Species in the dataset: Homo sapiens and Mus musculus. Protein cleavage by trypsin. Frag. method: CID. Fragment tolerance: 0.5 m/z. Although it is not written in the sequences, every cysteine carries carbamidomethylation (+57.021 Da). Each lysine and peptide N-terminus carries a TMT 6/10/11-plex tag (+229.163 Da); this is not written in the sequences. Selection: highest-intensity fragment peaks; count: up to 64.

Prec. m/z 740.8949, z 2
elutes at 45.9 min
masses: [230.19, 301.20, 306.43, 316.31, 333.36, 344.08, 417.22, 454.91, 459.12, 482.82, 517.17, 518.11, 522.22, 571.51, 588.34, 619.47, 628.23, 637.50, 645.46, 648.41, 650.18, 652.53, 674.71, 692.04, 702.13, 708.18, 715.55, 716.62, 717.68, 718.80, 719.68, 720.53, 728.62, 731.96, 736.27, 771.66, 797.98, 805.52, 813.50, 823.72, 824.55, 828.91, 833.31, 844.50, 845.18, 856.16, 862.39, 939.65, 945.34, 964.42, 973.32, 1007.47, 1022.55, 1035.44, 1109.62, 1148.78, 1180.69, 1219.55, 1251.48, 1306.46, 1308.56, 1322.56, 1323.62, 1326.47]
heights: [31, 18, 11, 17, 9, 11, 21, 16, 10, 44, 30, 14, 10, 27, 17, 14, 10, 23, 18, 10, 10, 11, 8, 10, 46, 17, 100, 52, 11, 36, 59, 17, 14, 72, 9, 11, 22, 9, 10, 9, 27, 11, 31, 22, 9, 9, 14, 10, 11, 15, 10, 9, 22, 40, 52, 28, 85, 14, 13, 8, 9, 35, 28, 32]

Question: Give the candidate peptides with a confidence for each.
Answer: {"AASCTLMALASR": "99%"}

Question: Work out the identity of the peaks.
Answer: 301.20 (b1), 333.36 (y3), 459.12 (b3), 517.17 (y5), 518.11 (y5 isotope), 619.47 (b4), 648.41 (y6), 731.96 (parent-H2O 2+), 833.31 (b6), 844.50 (y8-H2O), 862.39 (y8), 964.42 (b7), 1022.55 (y9), 1035.44 (b8), 1109.62 (y10), 1148.78 (b9), 1180.69 (y11), 1219.55 (b10)

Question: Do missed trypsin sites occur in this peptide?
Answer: No missed cleavages.

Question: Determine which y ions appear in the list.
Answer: y3, y5, y6, y8, y9, y10 and y11.

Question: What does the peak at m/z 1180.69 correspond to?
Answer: It is y11 at m/z 1180.69: the last 11 residues (ASCTLMALASR), charge 1+.